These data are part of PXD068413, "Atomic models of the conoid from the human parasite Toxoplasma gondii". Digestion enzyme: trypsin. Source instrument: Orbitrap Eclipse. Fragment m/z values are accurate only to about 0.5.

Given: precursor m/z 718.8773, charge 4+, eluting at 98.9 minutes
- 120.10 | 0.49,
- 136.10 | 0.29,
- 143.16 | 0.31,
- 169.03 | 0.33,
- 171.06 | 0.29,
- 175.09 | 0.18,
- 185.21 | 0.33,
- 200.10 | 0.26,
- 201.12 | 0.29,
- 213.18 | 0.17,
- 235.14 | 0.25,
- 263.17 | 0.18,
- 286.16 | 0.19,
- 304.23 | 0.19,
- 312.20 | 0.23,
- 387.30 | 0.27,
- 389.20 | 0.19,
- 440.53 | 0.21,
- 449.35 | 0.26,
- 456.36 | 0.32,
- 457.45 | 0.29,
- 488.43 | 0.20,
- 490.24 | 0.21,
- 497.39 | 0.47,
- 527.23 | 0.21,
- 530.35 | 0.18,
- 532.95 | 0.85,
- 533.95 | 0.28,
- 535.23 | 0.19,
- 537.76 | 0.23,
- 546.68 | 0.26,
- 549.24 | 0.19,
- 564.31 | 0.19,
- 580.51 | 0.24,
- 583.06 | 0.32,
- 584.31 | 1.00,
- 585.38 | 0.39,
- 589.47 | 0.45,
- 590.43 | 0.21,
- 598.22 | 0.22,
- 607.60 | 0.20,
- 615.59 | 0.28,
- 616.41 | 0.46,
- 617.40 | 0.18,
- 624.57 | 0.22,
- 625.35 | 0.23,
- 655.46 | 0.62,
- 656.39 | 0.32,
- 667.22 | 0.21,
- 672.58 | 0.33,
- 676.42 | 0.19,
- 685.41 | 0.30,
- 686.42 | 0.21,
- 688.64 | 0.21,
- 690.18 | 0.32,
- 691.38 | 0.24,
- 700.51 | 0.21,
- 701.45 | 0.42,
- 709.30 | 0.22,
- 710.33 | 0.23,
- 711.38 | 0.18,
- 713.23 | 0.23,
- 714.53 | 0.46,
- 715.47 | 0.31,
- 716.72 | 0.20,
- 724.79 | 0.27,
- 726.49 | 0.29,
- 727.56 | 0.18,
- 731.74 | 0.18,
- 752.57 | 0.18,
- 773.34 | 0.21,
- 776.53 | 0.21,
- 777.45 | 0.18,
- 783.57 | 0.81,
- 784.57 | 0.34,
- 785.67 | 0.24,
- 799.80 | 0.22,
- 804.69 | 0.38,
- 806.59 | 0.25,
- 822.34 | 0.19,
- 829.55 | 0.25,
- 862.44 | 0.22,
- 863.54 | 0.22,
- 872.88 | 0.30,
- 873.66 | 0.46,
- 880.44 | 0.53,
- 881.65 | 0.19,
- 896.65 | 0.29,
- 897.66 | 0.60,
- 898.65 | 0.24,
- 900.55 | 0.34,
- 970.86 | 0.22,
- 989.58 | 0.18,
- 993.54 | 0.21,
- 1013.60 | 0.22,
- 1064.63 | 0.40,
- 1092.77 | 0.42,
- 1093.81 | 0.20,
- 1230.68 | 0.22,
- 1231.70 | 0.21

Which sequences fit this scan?
QPC[Carbamidomethyl]PDPGAGIALAQAGFEPVLGAAGAPALR (0.98)

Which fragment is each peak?
584.31: y6 | 783.57: y9 | 655.46: y7 | 880.44: b9 | 120.10: Imm-F | 714.53: p-H2O++++ | 1092.77: y12 | 1064.63: b11 | 585.38: y6 M+1 | 784.57: y9 M+1 | 456.36: y4 | 656.39: y7 M+1 | 726.49: y8 | 896.65: y10 | 598.22: b5 | 1230.68: b13-H2O | 862.44: b9-H2O | 993.54: b10 | 1231.70: b13-H2O M+1 | 1093.81: y12 M+1 | 175.09: y1 | 727.56: y8 M+1

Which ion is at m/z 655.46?
The peak at m/z 655.46 is y7: the last 7 residues (AGAPALR), charge 1+.

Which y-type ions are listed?
y1, y4, y6, y7, y8, y9, y10 and y12.

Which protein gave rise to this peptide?
Uncharacterized protein (TGME49_244470, S8GFE9), residues 296 to 325.

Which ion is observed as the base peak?
m/z 584.31 represents y6, namely the last 6 residues (GAPALR), charge 1+.